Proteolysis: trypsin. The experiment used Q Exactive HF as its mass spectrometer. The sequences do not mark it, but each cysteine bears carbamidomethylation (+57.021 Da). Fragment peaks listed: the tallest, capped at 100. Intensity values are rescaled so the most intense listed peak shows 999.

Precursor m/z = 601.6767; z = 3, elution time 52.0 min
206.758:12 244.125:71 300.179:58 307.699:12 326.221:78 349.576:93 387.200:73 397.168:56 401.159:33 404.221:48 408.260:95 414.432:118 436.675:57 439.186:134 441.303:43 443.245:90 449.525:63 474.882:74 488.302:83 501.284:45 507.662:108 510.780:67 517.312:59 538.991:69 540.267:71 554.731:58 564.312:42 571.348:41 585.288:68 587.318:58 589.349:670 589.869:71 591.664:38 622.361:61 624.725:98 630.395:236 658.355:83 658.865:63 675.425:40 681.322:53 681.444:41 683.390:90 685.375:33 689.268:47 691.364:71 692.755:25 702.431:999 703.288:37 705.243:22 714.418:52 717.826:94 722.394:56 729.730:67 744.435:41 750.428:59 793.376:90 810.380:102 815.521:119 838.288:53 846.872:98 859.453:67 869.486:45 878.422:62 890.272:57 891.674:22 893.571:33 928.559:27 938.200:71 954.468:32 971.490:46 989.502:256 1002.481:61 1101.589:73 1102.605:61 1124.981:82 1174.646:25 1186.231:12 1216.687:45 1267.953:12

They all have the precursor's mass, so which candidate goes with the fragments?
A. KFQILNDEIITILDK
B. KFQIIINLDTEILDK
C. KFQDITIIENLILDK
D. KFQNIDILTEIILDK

The answer is KFQILNDEIITILDK, option A. b and y ions with a match: 12 for A, 5 for B, 2 for C and 3 for D.

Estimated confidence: confident
Assignments: 244.125 y2-H2O, 387.200 b3-NH3, 404.221 b3, 408.260 y7(2+), 441.303 internal IITI, 443.245 internal TILD, 488.302 y4, 517.312 b4, 571.348 y5-H2O, 587.318 y10(2+), 589.349 y5, 630.395 b5, 658.355 b11(2+), 702.431 y6, 744.435 b6, 815.521 y7, 859.453 b7, 971.490 b8-NH3, 1101.589 b9